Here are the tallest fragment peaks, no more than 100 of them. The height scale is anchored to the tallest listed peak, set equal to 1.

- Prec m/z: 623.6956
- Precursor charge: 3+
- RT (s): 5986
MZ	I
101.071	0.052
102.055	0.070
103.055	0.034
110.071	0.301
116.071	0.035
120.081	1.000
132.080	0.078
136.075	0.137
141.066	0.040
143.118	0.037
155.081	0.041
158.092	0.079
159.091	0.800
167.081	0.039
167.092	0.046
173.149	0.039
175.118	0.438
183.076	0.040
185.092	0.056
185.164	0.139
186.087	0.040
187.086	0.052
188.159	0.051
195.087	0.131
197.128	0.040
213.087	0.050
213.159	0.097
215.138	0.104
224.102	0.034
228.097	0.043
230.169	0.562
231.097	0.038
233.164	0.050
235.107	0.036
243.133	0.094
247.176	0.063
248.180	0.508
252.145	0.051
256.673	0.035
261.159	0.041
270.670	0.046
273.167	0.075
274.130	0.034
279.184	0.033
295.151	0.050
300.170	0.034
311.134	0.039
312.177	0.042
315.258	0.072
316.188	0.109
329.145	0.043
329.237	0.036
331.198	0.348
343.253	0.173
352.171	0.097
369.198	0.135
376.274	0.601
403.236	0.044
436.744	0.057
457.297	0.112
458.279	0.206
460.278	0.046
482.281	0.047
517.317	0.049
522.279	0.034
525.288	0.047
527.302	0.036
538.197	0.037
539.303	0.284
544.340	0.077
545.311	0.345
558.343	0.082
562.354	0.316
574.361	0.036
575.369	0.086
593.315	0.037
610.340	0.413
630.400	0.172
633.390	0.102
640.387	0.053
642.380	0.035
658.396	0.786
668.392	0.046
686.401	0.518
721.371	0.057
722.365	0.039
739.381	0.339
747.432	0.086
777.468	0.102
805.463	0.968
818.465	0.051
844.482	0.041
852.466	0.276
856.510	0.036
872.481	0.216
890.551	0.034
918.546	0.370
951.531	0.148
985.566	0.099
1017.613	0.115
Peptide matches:
  (tmt)-IDSIFIVLEAGIGHR, probability 99%
Modifications: a TMT 6/10/11-plex tag on the N-terminus; Formula: C83[13C]4H142N21[15N]O23; Monoisotopic mass: 1868.0723 Da; Precursor mass error: -3.9 ppm; Bonds covered: 14 of 14; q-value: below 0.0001; Observed mass: 1868.065 Da; Order not fixed by the main ion series: none
Labelled peaks: 102.055 (E immonium); 110.071 (H immonium); 120.081 (F immonium); 158.092 (y1-NH3); 167.092 (int GH-CO); 175.118 (y1); 185.164 (int IV-CO); 195.087 (int GH); 213.159 (int IV); 215.138 (int LE-CO); 230.169 (whole tag); 233.164 (int IF-CO); 243.133 (int LE); 261.159 (int IF); 295.151 (y2-NH3); 312.177 (y2); 315.258 (a1); 343.253 (b1); 352.171 (y3-NH3); 369.198 (y3); 458.279 (b2); 482.281 (y4); 517.317 (a3); 522.279 (y5-NH3); 527.302 (b3-H2O); 539.303 (y5); 545.311 (b3); 593.315 (y6-NH3); 610.340 (y6); 630.400 (a4); 640.387 (b4-H2O); 658.396 (b4); 721.371 (y7-H2O); 739.381 (y7); 777.468 (a5); 805.463 (b5); 852.466 (y8); 890.551 (a6); 918.546 (b6); 951.531 (y9); 1017.613 (b7)

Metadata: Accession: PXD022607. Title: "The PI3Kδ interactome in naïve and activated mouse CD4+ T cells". Organism of origin: Mus musculus. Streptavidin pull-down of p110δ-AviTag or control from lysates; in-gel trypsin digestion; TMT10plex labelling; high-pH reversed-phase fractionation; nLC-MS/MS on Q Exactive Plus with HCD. Experimental condition: material: CD4+ T cell blasts; extract: streptavidin affinity purification; mixed: p110δ-AviTag vs control pull-down, unstimulated vs TCR-stimulated. The proteins underwent trypsin digestion. The instrument in this experiment was Q Exactive Plus; ions were fragmented by HCD.